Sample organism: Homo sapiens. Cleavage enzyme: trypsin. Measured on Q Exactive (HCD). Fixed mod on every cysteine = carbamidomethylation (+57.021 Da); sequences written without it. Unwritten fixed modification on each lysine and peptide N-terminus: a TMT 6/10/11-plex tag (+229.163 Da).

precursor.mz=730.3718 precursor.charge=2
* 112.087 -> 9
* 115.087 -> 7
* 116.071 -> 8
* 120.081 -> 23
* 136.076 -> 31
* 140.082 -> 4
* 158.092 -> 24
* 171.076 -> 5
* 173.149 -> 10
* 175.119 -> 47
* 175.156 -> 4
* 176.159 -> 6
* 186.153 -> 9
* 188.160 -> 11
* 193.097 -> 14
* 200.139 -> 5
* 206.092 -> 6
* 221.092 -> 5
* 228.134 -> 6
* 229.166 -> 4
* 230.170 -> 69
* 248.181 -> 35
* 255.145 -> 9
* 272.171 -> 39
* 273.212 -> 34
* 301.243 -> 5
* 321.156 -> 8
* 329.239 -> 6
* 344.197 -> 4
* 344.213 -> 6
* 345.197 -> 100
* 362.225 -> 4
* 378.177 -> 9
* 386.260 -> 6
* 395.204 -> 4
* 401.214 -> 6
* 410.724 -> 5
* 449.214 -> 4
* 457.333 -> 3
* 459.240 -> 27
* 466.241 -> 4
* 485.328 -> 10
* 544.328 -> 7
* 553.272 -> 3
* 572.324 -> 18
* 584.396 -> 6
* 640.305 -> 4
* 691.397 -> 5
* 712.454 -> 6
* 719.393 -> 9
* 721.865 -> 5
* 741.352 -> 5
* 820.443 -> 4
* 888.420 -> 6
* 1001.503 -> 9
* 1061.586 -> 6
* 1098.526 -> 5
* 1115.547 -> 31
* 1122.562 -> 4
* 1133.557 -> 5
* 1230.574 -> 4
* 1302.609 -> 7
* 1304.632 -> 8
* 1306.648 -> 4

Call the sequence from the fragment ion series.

The uncharged mass of the precursor at m/z 730.3718 (2+) is 1458.729 Da.

y series, C-terminal residue first, counted from water plus a proton (19.018):
y1 175.119: +156.101 = R
y3 395.204: +220.085 = a gap that could be G + Y
y4 466.241: +71.037 = A
y5 553.272: +87.031 = S
y6 640.305: +87.033 = S
y7 741.352: +101.047 = T
y8 888.420: +147.068 = F
y9 1001.503: +113.083 = L/I
y10 1115.547: +114.044 = N
From: last y ion; to: whole peptide (MH+); difference: 344.19 = a gap consistent with D, after taking off the terminal +229.16

From a start of one proton (1.007), the b ions read from the N-terminal end:
b1 345.197: +344.190 = a gap consistent with D, after taking off the terminal +229.16
b2 459.240: +114.043 = N
b3 572.324: +113.084 = L/I
b4 719.393: +147.069 = F
b5 820.443: +101.050 = T
b 1122.562: +302.119 = an unresolved gap
Spacing between the final b ion and MH+ minus water: 319.16 = a gap that could be R + Y

b 1122.562 plus y 395.204 differs from the neutral mass plus two protons by 57.02 = G
b 1122.562 plus y 175.119 differs from the neutral mass plus two protons by 163.06 = Y

Putting the steps together: <gap 344.190>NLFTSSAGYR. This is not a full sequence. Each L may be isoleucine.

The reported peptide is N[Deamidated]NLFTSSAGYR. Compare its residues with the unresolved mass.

344.190 = [TMT6plex]-N[Deamidated] (calculated 344.190)
Calculated mass 1458.731 Da; observed 1458.729 Da.

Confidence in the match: 99%
Peak annotations: 112.087: imm. R-NH3; 120.081: imm. F; 136.076: imm. Y; 158.092: y1-NH3; 175.119: y1; 193.097: int(GY-CO); 200.139: int(NL-CO); 221.092: int(GY); 228.134: int(NL); 230.170: intact tag; 321.156: y2-NH3; 345.197: b1; 378.177: y3-NH3; 395.204: y3; 449.214: y4-NH3; 459.240: b2; 466.241: y4; 544.328: a3; 553.272: y5; 572.324: b3; 640.305: y6; 691.397: a4; 719.393: b4; 721.865: precursor-NH3++; 741.352: y7; 820.443: b5; 888.420: y8; 1001.503: y9; 1098.526: y10-NH3; 1115.547: y10; 1122.562: b9